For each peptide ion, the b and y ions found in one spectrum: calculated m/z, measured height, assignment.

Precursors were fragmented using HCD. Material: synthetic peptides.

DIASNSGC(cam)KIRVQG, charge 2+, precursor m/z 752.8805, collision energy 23
204.098 45 y2
229.118 263 b2
300.155 205 b3
303.166 50 y3
387.187 99 b4
459.267 413 y4
502.769 60 y9++
559.790 159 y10++
572.352 151 y5
588.262 90 b6
601.801 253 b11++
603.306 432 y11++
638.825 999 y12++
651.335 264 b12++
695.367 490 y13++
700.446 66 y6
715.364 522 b13++
860.477 58 y7
917.499 199 y8
933.409 55 b9
1004.531 200 y9
1046.494 190 b10
1118.573 152 y10
1205.606 154 y11

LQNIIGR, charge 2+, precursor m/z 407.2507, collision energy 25
175.119 67 y1
229.658 3 y4++
232.140 115 y2
242.150 316 b2
345.224 179 y3
350.709 39 y6++
356.193 82 b3
458.309 123 y4
469.277 20 b4
572.352 999 y5
582.361 3 b5
700.410 115 y6

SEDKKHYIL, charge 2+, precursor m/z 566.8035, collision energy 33
132.102 70 y1
217.082 418 b2
245.186 295 y2
332.109 165 b3
363.182 37 b6++
401.253 85 y6++
408.249 20 y3
444.714 628 b7++
458.766 243 y7++
460.204 23 b4
501.256 999 b8++
523.287 57 y8++
545.308 168 y4
588.299 142 b5
673.403 96 y5
725.358 79 b6
801.498 95 y6
888.421 362 b7
916.525 203 y7
1001.505 39 b8

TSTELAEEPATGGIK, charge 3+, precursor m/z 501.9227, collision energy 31
147.113 181 y1
189.087 196 b2
260.197 70 y2
290.135 28 b3
317.218 74 y3
322.192 420 y7++
374.240 108 y4
419.177 303 b4
475.287 151 y5
532.261 263 b5
546.325 165 y6
603.298 203 b6
643.377 999 y7
732.341 130 b7
772.420 48 y8
901.463 40 y9
972.500 21 y10

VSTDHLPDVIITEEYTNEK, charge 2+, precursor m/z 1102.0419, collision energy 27
147.113 10 y1
276.155 21 y2
390.198 55 y3
491.246 82 y4
540.241 288 b5
653.325 992 b6
654.309 260 y5
750.378 21 b7
783.352 74 y6
865.405 90 b8
900.954 132 y15++
912.395 32 y7
958.468 31 y16++
964.473 78 b9
1008.992 34 y17++
1013.442 126 y8
1028.989 33 b18++
1077.557 111 b10
1126.526 129 y9
1190.642 95 b11
1239.610 78 y10
1291.689 29 b12
1338.679 61 y11
1549.774 58 b14
1550.758 999 y13
1663.843 97 y14
1712.838 31 b15